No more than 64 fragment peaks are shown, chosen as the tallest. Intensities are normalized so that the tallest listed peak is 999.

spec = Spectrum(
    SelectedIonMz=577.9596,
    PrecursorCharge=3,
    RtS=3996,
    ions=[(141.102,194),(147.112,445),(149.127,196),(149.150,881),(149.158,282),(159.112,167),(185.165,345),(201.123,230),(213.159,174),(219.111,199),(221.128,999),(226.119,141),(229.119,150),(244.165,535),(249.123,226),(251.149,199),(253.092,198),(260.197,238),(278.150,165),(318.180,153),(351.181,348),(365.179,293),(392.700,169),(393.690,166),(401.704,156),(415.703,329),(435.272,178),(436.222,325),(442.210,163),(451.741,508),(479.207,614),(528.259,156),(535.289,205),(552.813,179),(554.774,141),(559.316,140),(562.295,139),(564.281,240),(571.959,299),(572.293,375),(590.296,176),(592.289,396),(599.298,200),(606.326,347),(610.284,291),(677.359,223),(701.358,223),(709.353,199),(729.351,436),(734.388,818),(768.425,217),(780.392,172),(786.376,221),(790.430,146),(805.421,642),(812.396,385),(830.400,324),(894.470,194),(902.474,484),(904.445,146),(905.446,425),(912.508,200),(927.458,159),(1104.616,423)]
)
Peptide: C[Pyro-carbamidomethyl]VVHIHTPAGAAVSAMK, probability 70%
Observed mass: 1730.857 Da
Fragment annotation: 147.11: y1 +K | 278.15: y2 +M | 436.22: y4 +SA | 535.29: y5 +V | 606.33: y6 +A | 677.36: y7 +A | 734.39: y8 +G | 805.42: y9 +A | 902.47: y10 +P | 451.74: y10^2+ | 479.21: b4 | 592.29: b5 +I | 729.35: b6 +H | 365.18: b6^2+ | 830.40: b7 +T | 415.70: b7^2+ | 927.46: b8 +P | 528.26: b10^2+ +AG | 599.30: b12^2+ +AA | 812.40: b7-H2O | 554.77: b11-H2O^2+ | 590.30: b12-H2O^2+ | 701.36: a6 | 571.96: precursor-H2O^3+ | 572.29: precursor-NH3^3+ | 226.12: int(PAG) | 251.15: int(HI)

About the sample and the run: Organism(s): Homo sapiens. The sample: material: retinal pigment epithelium, organelle-enriched fraction; clinical group: no AMD (Minnesota Grading System stage 1). The peptides result from digestion with trypsin. Recorded on Orbitrap Fusion Lumos.